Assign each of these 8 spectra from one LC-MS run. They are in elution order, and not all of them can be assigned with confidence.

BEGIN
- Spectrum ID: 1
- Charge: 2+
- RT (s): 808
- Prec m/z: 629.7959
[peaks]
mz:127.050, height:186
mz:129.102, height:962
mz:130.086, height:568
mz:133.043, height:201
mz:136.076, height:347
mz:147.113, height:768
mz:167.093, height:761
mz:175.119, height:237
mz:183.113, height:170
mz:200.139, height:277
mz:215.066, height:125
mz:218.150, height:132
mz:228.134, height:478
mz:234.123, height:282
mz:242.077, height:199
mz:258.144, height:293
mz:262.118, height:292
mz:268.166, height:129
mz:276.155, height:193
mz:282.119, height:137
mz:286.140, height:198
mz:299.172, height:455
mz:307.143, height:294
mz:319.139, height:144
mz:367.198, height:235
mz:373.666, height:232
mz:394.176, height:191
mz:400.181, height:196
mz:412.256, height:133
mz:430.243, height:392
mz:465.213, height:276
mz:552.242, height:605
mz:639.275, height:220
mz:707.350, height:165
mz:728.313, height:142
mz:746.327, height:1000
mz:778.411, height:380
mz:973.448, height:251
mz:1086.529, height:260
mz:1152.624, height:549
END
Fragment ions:
* 147.113 = y1 +K
* 307.143 = y2 +C(cam)
* 394.176 = y3 +S
* 465.213 = y4 +A
* 552.242 = y5 +S
* 746.327 = y6 +H(cam)
* 373.666 = y6++
* 973.448 = y8 +NI
* 1086.529 = y9 +L
* 286.140 = b3 +GDL
* 400.181 = b4 +N
* 707.350 = b6 +IH(cam)
* 129.102 = y1-H2O
* 130.086 = y1-NH3
* 728.313 = y6-H2O
* 258.144 = a3
* 200.139 = int(LN-CO)
* 228.134 = int(LN)
* 282.119 = int(H(cam)S)
* 133.043 = immonium C(cam)
Sequence: GDLNIH(cam)SASC(cam)K [90%]
Theoretical neutral mass: 1257.5772 Da
Source protein: Chitinase-like protein 3 (Chil3, O35744)
Position in protein: 385-395
Stretches of unproven order: G1-D2

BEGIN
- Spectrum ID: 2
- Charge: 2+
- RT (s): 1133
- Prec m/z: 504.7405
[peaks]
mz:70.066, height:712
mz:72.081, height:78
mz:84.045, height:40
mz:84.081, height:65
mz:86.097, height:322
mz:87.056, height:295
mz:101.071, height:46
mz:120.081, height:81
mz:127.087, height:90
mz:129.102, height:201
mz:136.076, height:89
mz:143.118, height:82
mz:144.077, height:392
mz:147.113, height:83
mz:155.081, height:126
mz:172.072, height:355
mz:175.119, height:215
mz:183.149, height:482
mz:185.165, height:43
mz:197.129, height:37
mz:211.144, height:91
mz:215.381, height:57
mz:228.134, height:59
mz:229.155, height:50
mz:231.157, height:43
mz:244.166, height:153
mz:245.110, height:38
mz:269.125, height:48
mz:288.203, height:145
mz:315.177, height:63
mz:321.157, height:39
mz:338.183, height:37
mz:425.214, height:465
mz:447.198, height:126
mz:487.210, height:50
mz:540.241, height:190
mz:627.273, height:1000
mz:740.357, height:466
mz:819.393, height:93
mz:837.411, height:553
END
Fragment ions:
* 175.119 = y1 +R
* 338.183 = y2 +Y
* 425.214 = y3 +S
* 540.241 = y4 +D
* 627.273 = y5 +S
* 740.357 = y6 +L
* 837.411 = y7 +P
* 172.072 = b2 +(cam)-GG
* 269.125 = b3 +P
* 321.157 = y2-NH3
* 819.393 = y7-H2O
* 87.056 = a1
* 144.077 = a2
* 127.087 = int(GP-CO)
* 155.081 = int(GP)
* 183.149 = int(PL-CO)
* 211.144 = int(PL)
* 70.066 = immonium P
* 86.097 = immonium L/I
* 136.076 = immonium Y
Sequence: (cam)-GGPLSDSYR [75%]

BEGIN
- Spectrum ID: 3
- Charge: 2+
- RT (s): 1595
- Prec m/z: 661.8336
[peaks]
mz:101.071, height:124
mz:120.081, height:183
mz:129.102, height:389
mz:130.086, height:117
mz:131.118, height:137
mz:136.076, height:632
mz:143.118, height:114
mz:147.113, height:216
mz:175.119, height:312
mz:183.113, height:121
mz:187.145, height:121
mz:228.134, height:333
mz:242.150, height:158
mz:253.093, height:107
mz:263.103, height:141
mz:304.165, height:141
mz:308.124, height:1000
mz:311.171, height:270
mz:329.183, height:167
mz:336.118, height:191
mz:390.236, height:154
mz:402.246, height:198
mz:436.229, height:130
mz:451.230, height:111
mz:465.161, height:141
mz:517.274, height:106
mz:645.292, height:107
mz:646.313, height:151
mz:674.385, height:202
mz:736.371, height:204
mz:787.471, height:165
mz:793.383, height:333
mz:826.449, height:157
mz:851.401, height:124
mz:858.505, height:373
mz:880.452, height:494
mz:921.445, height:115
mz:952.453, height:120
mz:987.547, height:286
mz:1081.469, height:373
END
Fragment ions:
* 147.113 = y1 +K
* 390.236 = y3 +KD
* 674.385 = y6 +NGL
* 787.471 = y7 +L
* 858.505 = y8 +A
* 987.547 = y9 +E
* 336.118 = b2 +(cam)-DY
* 465.161 = b3 +E
* 129.102 = y1-H2O
* 130.086 = y1-NH3
* 329.183 = y6-NH3++
* 308.124 = a2
* 228.134 = int(LN)
* 136.076 = immonium Y
Sequence: (cam)-DYEALNGLKDK [45%]; D(cam)YEALNGLKDK [15%]

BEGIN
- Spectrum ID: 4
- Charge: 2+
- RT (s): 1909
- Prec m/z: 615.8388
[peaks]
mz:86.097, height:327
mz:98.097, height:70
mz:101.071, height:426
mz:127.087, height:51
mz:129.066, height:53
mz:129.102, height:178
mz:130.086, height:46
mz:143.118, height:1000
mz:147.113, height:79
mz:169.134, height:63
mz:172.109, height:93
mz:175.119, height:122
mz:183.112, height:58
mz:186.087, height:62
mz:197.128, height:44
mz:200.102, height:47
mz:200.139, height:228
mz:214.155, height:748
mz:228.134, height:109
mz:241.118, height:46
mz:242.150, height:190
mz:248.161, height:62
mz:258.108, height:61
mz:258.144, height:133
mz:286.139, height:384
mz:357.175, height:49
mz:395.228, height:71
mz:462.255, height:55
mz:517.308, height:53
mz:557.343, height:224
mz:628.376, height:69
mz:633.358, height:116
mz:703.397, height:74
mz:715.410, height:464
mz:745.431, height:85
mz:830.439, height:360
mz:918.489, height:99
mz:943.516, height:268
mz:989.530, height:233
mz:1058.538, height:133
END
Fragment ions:
* 147.113 = y1 +K
* 462.255 = y4 +DSL
* 703.397 = y6 +LQ
* 918.489 = y8 +SQ
* 989.530 = y9 +A
* 129.066 = b1 +(cam)-A
* 242.150 = b2 +L
* 129.102 = y1-H2O
* 130.086 = y1-NH3
* 101.071 = a1
* 214.155 = a2
* 357.175 = int(LQD)
* 86.097 = immonium L/I
Sequence: (cam)-ALASQLQDSLK [70%]

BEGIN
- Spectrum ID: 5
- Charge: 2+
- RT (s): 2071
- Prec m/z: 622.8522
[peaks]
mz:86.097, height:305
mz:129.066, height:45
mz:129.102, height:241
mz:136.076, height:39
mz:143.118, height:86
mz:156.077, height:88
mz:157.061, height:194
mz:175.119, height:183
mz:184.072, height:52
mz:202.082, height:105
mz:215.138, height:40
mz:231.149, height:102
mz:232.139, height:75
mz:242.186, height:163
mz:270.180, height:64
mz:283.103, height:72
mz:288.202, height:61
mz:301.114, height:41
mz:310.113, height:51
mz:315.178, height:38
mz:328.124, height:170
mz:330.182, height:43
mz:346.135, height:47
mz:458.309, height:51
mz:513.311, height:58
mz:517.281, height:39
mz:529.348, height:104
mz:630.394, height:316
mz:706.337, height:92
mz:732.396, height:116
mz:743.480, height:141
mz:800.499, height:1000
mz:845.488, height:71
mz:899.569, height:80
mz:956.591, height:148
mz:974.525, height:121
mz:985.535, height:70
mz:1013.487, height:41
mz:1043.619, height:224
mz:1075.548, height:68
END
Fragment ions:
* 175.119 = y1 +R
* 288.202 = y2 +L
* 458.309 = y4 +AV
* 529.348 = y5 +A
* 630.394 = y6 +T
* 743.480 = y7 +L
* 800.499 = y8 +G
* 899.569 = y9 +V
* 956.591 = y10 +G
* 1043.619 = y11 +S
* 202.082 = b2 +(cam)-GS
* 346.135 = b4 +SG
* 513.311 = y11-H2O++
* 184.072 = b2-H2O
* 328.124 = b4-H2O
* 215.138 = int(LT)
* 270.180 = int(VGL)
* 86.097 = immonium L/I
Sequence: (cam)-GSSGVGLTAAVLR [70%]

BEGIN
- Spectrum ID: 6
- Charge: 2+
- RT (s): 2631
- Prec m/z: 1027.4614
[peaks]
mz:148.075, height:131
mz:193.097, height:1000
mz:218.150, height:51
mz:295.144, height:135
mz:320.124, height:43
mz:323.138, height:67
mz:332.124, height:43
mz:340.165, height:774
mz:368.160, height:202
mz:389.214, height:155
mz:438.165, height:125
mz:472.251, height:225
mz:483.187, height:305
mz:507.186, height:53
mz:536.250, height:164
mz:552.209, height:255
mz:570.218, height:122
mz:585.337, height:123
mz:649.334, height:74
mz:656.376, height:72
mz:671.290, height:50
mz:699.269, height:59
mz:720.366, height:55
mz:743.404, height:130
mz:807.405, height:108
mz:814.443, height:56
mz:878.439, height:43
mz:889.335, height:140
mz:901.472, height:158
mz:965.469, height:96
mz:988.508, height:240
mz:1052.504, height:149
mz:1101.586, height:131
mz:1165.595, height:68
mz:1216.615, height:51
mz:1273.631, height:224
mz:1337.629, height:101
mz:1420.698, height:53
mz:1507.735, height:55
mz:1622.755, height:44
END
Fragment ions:
* 218.150 = y2 +AK
* 389.214 = y4 +GN
* 536.250 = y5 +M(ox)
* 649.334 = y6 +I
* 720.366 = y7 +A
* 807.405 = y8 +S
* 878.439 = y9 +A
* 965.469 = y10 +S
* 1052.504 = y11 +S
* 1165.595 = y12 +L
* 1337.629 = y14 +GD
* 368.160 = b2 +(cam)-YF
* 483.187 = b3 +D
* 570.218 = b4 +S
* 889.335 = b7 +FGD
* 472.251 = y5-CH4SO
* 585.337 = y6-CH4SO
* 656.376 = y7-CH4SO
* 743.404 = y8-CH4SO
* 814.443 = y9-CH4SO
* 901.472 = y10-CH4SO
* 988.508 = y11-CH4SO
* 1101.586 = y12-CH4SO
* 1216.615 = y13-CH4SO
* 1273.631 = y14-CH4SO
* 1420.698 = y15-CH4SO
* 1507.735 = y16-CH4SO
* 1622.755 = y17-CH4SO
* 552.209 = b4-H2O
* 699.269 = b5-H2O
* 193.097 = a1
* 340.165 = a2
* 320.124 = int(FGD)
Sequence: (cam)-YFDSFGDLSSASAIM(ox)GNAK [75%]

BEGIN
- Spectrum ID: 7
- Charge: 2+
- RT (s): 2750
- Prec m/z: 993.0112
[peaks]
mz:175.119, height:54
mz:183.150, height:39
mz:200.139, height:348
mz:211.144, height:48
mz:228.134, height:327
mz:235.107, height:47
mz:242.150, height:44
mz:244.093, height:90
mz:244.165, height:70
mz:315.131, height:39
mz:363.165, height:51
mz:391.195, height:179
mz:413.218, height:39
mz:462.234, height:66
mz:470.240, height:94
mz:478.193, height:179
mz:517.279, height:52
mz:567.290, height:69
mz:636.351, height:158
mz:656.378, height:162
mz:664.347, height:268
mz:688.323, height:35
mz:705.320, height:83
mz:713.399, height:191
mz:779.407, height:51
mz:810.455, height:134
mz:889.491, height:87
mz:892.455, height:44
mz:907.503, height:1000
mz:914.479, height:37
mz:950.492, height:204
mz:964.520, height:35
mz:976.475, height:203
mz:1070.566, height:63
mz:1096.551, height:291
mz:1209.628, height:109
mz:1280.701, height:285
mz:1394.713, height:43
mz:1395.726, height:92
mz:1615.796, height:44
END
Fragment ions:
* 244.165 = y2 +PK
* 656.378 = y6
* 713.399 = y7 +G
* 810.455 = y8 +P
* 907.503 = y9 +P
* 1070.566 = y10 +Y
* 1280.701 = y12 +PL
* 1395.726 = y13 +D
* 228.134 = b2 +(cam)-AV
* 391.195 = b3 +Y
* 462.234 = b4 +A
* 705.320 = b6 +QD
* 200.139 = a2
* 183.150 = int(PL-CO)
* 211.144 = int(PL)
* 235.107 = int(YA)
* 244.093 = int(QD)
* 315.131 = int(AQD)
* 363.165 = int(YAQ)
* 413.218 = int(PPAF)
* 478.193 = int(YAQD)
* 517.279 = int(PPGPPA)
* 567.290 = int(PGPPAF)
Sequence: (cam)-AVYAQDPLYPPGPPAFPK [75%]

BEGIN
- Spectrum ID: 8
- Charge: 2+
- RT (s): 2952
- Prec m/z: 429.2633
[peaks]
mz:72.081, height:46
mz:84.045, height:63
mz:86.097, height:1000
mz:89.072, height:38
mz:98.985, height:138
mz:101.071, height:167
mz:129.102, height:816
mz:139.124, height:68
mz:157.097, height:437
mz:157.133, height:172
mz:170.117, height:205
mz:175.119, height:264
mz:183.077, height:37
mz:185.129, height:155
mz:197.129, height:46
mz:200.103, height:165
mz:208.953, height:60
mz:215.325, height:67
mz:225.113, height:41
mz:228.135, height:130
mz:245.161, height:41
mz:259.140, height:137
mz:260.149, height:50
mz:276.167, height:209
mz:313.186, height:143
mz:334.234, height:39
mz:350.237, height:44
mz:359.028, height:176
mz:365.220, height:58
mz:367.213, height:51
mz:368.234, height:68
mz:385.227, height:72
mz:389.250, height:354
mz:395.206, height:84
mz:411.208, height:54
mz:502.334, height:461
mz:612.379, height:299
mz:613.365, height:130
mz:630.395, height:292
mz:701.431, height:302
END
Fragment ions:
* 175.119 = y1 +R
* 276.167 = y2 +T
* 389.250 = y3 +I
* 502.334 = y4 +L
* 630.395 = y5 +Q
* 701.431 = y6 +A
* 157.097 = b1 +(carb)-L
* 228.135 = b2 +A
* 259.140 = y2-NH3
* 612.379 = y5-H2O
* 613.365 = y5-NH3
* 129.102 = a1
* 200.103 = int(AQ)
* 313.186 = int(AQL)
* 84.045 = immonium Q-NH3
* 86.097 = immonium L/I
* 101.071 = immonium Q
Sequence: (carb)-LAQLITR [45%]; (carb)-LAQIITR [45%]

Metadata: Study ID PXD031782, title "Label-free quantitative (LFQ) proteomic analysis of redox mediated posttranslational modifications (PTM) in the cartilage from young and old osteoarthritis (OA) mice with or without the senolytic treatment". The biological source of the sample is Mus musculus. The study asks whether intra-articular senolytic treatment (UBX0101, a p53/MDM2 interaction inhibitor) changes oxidative post-translational modifications (advanced glycation and lipoxidation end products) and protein abundance in knee joint cartilage of young and aged mice with surgically induced osteoarthritis. Young (10 week) and aged (19 month) male mice received anterior cruciate ligament transection and then vehicle or UBX0101 injections, and cartilage proteins were analysed by label-free proteomics. Cartilage digested with hyaluronidase and collagenase, sequential 1 M NaCl then guanidine HCl extraction, SDS-PAGE and trypsin digestion; label-free LC-MS/MS on Q Exactive HF with open search for oxidative PTMs. Conditions of this sample: strain: C57BL/6; material: knee joint cartilage; health: osteoarthritis (anterior cruciate ligament transection). Proteins were digested with trypsin. Source instrument: Q Exactive HF.